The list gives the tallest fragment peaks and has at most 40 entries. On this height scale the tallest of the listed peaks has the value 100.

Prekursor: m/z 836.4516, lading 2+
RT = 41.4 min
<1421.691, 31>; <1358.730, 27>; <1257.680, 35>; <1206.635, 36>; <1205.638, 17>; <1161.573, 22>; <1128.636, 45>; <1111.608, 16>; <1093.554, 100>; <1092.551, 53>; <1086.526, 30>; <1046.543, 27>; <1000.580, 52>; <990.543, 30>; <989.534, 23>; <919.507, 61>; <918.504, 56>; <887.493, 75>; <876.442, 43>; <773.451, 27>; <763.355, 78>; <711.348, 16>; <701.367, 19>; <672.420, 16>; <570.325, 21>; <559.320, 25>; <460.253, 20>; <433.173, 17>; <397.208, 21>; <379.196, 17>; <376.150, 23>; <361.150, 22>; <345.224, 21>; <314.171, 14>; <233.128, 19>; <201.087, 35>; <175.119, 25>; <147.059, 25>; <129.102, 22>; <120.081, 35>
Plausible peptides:
* EALTEQLNTIVDAVR, firm, 99%
Precursor mass error: +2.8 ppm | Matched intensity: 34% | Cleavages seen: 11 of 14 | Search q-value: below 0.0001 | Neutral mass: 1670.889 Da | Residues the ladder does not order: E1-A2, T9-I10, A13-V14
Peak annotations: y1 (175.119), b2 (201.087), b3 (314.171), y3 (345.224), b4-H2O (397.208), y4 (460.253), y5 (559.320), y7 (773.451), y8 (887.493), y9 (1000.580), y10-NH3 (1111.608), y10 (1128.636), y11 (1257.680), y12 (1358.730)

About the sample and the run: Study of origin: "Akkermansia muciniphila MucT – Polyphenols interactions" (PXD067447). The sample is from Akkermansia muciniphila ATCC BAA-835. Sample details: strain: MucT (ATCC BAA-835); material: cells; medium: basal medium; treatment: vehicle control; time: 12 h. Enzymatic digestion was performed using trypsin. Peptides were fragmented with HCD and the spectra were recorded on Orbitrap Exploris 480.